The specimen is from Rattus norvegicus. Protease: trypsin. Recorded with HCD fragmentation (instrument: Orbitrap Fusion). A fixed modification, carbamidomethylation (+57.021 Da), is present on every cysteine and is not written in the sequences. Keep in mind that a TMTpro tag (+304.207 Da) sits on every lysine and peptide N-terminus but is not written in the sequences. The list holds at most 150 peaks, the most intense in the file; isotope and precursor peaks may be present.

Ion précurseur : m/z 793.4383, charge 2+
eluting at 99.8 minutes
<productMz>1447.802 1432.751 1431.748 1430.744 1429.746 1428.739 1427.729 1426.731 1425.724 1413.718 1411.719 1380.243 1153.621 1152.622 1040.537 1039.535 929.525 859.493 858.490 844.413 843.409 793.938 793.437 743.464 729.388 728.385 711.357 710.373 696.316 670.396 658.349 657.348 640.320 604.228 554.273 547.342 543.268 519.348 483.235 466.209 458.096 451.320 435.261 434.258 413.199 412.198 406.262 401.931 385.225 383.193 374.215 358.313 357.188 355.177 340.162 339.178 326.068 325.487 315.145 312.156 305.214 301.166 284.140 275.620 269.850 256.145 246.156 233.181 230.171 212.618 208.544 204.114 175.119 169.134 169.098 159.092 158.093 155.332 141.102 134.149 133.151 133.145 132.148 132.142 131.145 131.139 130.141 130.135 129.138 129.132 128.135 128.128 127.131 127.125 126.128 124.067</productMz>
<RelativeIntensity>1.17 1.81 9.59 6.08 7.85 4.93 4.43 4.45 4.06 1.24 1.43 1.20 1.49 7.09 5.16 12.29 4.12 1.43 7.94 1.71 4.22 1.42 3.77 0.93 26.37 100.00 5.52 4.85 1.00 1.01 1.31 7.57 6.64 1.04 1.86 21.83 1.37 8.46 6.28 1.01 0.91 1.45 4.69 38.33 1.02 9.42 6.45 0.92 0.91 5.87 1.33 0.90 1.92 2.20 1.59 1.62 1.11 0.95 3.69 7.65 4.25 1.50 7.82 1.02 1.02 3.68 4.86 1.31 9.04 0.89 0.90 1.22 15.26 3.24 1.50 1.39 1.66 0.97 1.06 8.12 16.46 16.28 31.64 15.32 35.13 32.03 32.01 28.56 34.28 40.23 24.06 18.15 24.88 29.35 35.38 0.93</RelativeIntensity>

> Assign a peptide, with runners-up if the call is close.
EIPVDAPWQAR - 0.99

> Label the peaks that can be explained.
728.39 = y6 | 129.13 = reporter ion | 434.26 = b1 | 126.13 = reporter ion | 131.15 = reporter ion | 129.14 = reporter ion | 131.14 = reporter ion | 130.14 = reporter ion | 132.15 = reporter ion | 127.13 = reporter ion | 130.14 = reporter ion | 729.39 = y6 iso1 | 127.13 = reporter ion | 128.14 = reporter ion | 547.34 = b2 | 128.13 = reporter ion | 133.15 = reporter ion | 133.15 = reporter ion | 132.14 = reporter ion | 175.12 = y1 | 1039.54 = y9 | 412.20 = PWQ internal | 519.35 = a2 | 134.15 = reporter ion | 858.49 = b5 | 284.14 = PW internal | 312.16 = PVD internal | 657.35 = y5 | 1152.62 = y10 | 640.32 = y5-NH3 | 406.26 = a1 | 483.24 = APWQ internal | 383.19 = PVDA internal | 711.36 = y6-NH3 | 1040.54 = y9 iso1 | 246.16 = y2 | 435.26 = b1 iso1 | 305.21 = intact tag | 843.41 = y7 | 929.53 = b6 | 793.44 = precursor++ | 315.15 = WQ internal | 256.15 = PW-CO internal | 355.18 = APW internal | 357.19 = y3-NH3 | 844.41 = y7 iso1 | 158.09 = y1-NH3 | 169.10 = AP internal | 1153.62 = y10 iso1 | 859.49 = b5 iso1 | 793.94 = precursor++ iso1 | 159.09 = W immonium | 543.27 = y4-NH3 | 374.22 = y3 | 658.35 = y5 iso1 | 141.10 = AP-CO internal | 413.20 = PWQ internal iso1 | 743.46 = b4